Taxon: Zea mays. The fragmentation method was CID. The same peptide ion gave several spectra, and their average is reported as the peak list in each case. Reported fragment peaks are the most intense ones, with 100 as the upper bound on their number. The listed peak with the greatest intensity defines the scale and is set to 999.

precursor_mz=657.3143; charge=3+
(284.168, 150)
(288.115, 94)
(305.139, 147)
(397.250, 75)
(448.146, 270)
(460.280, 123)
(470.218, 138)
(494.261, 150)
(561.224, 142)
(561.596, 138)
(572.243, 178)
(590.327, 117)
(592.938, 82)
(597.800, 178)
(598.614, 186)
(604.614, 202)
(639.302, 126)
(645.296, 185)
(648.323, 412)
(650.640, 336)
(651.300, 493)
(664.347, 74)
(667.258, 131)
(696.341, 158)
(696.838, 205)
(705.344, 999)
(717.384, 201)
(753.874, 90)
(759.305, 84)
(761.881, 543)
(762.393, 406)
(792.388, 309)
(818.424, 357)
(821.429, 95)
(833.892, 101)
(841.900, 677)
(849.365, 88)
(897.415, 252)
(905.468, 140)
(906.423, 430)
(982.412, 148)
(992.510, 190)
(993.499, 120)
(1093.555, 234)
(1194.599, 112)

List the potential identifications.
GTEC[+57.0215]INTTTSIEEHLHK
ID confidence: near certain
Could also be: nothing close

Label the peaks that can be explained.
284.168 y2, 288.115 b3, 397.250 y3, 448.146 b4, 561.224 b5, 561.596 y14³⁺, 597.800 y10²⁺, 604.614 y15³⁺, 648.323 y11²⁺, 651.300 precursor-H2O³⁺, 696.341 y12-H2O²⁺, 696.838 y12-NH3²⁺, 705.344 y12²⁺, 761.881 y13²⁺, 762.393 y13²⁺ M+1, 792.388 y6, 841.900 y14²⁺, 897.415 y15-H2O²⁺, 905.468 y7, 906.423 y15²⁺, 992.510 y8, 993.499 y8 M+1, 1093.555 y9, 1194.599 y10